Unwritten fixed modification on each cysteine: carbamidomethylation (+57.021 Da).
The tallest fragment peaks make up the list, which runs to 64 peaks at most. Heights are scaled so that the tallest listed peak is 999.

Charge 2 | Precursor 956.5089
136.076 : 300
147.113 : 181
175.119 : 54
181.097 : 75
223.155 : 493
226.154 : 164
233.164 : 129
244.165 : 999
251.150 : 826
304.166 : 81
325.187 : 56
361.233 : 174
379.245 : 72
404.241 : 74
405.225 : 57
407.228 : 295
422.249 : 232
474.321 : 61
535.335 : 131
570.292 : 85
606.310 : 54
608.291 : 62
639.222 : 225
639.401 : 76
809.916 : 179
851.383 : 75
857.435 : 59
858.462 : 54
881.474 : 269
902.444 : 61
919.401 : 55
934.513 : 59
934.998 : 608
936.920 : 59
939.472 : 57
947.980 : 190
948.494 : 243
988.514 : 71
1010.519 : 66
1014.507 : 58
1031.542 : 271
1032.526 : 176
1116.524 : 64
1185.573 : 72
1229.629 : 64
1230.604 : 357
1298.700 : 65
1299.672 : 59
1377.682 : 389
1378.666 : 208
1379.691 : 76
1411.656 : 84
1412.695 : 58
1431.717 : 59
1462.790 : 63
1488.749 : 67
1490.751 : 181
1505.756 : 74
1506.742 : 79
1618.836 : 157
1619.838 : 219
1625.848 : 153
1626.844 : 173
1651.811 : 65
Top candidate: [Carbamyl]-HLKLFGYEPTIYYPK, very high, 98%
Modifications: carbamylation on the N-terminus
Elemental formula: C94H134N20O23
Calculated mass: 1910.9931 Da
Precursor mass error: +5.3 ppm
Share of listed intensity explained: 48%
Source protein: NAD(P)H-hydrate epimerase (NAXE, Q8NCW5)
Residues: 130-144
Observed mass: 1911.003 Da
Residues whose order the peaks leave open: H1-L2, G6-Y7, P9-T10
Matched peaks:
| m/z | ion |
|---|---|
| 136.076 | Y immonium |
| 147.113 | y1 |
| 226.154 | y2-18 |
| 244.165 | y2 |
| 404.241 | b3-18 |
| 405.225 | b3-17 |
| 407.228 | y3 |
| 422.249 | b3 |
| 535.335 | b4 |
| 570.292 | y4 |
| 606.310 | b10-18^2+ |
| 881.474 | y7 |
| 947.980 | prec-17^2+ |
| 1010.519 | y8 |
| 1014.507 | b8-17 |
| 1031.542 | b8 |
| 1229.629 | b10 |
| 1230.604 | y10 |
| 1377.682 | y11 |
| 1488.749 | b12-17 |
| 1490.751 | y12 |
| 1618.836 | y13 |
| 1619.838 | y13 isotope |
| 1651.811 | b13-17 |

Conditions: Sample organism: Homo sapiens. Sample conditions: strain: LoVo. Peptides were generated by digestion with trypsin. MS/MS fragmentation: HCD.